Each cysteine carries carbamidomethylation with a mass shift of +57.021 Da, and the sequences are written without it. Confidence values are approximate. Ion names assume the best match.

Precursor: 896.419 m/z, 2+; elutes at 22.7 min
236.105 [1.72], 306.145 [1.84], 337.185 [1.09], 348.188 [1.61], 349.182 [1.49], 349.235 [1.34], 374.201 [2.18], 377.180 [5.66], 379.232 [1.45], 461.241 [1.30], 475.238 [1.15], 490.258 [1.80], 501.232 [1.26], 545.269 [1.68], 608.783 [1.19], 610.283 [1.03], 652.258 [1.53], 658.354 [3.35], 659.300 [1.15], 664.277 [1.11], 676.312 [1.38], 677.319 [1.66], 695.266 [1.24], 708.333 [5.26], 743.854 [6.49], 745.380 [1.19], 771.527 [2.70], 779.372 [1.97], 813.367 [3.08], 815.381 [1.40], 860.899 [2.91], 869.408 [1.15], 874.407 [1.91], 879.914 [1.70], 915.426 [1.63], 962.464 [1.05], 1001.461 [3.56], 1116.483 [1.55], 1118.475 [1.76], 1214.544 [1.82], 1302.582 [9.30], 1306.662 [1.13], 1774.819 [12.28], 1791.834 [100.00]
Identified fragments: y3 475.238, y5 676.312, y6 813.367, y8 1001.461, y8++ 501.232, y9 1116.483, y11 1302.582, y12++ 708.333, y13++ 743.854, y14++ 779.372, y15++ 860.899, b3 306.145, b4 377.180, b5 490.258, b13++ 659.300, b7-H2O 658.354, prec 1791.834
Candidate peptides:
  AYAALSVDSTHSNHYR (confident)
Modified residues: none | Theoretical neutral mass: 1790.8336 Da | Matched intensity: 75% | Bond coverage: 10 of 15 | Stretches of unproven order: S6-V7, S9-T10, S12-N13, H14-R16

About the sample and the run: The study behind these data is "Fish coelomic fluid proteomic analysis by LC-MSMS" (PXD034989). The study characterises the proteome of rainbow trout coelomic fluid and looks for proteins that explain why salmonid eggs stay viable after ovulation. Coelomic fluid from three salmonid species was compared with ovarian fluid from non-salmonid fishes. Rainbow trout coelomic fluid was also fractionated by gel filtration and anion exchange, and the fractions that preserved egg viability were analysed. The proteins had been digested by trypsin. Instrument of acquisition: timsTOF Pro.